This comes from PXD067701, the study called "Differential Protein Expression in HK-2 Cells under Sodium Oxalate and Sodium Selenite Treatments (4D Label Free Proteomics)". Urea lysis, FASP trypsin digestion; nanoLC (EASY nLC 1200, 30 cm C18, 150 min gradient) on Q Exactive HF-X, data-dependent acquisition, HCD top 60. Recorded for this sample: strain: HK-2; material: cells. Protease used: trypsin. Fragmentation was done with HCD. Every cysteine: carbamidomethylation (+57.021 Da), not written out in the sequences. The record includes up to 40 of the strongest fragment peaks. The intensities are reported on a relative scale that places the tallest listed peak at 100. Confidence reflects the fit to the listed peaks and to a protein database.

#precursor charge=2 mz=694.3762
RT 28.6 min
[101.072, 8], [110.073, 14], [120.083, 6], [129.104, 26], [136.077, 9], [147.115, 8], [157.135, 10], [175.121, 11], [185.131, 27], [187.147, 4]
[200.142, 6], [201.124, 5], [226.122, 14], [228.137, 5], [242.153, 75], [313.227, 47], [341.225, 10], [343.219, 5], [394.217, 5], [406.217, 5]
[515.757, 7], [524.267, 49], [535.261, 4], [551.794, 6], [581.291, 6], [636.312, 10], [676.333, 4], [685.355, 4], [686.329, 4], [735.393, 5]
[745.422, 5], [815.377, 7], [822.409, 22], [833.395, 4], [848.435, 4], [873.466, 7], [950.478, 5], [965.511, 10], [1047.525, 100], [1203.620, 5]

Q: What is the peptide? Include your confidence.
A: IAGVPQSVTECVK
Est. probability: 99%

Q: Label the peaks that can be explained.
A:
101.072,Q immonium
129.104,y1-H2O
147.115,y1
157.135,a2
185.131,b2
201.124,VT internal
226.122,PQ internal
228.137,AGV internal
242.153,b3
313.227,a4
341.225,b4
406.217,y3
515.757,y9-NH3++
524.267,y9++
535.261,y4
636.312,y5
822.409,y7
950.478,y8
965.511,b10-NH3
1047.525,y9
1203.620,y11

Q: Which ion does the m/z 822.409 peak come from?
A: Ion: y7. m/z: 822.409. Corresponds to the last 7 residues (SVTECVK), charge 1+.